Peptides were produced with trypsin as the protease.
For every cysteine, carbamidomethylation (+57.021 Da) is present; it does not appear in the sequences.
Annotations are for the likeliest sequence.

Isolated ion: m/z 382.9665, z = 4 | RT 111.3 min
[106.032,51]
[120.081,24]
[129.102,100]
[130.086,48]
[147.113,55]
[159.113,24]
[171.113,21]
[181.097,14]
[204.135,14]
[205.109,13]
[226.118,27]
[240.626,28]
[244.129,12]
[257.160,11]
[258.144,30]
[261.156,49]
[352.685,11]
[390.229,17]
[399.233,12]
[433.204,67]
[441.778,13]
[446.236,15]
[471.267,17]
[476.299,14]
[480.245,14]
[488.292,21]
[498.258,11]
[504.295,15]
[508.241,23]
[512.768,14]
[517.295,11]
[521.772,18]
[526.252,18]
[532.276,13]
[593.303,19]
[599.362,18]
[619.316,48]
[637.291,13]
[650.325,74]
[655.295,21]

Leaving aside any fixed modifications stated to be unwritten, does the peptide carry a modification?
Nope.

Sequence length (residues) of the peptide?
14 amino acid residues.

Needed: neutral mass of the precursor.
It comes to 1527.837 Da, via (m/z − 1.00728) × 4.

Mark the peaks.
147.113: y1, 261.156: y2, 433.204: y4, 532.276: y5, 471.267: b4, 599.362: b5, 399.233: b7++, 129.102: y1-H2O, 130.086: y1-NH3, 244.129: y2-NH3, 390.229: b7-H2O++

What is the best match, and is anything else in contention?
RLSNKPTISVGDNK (prob. 99%)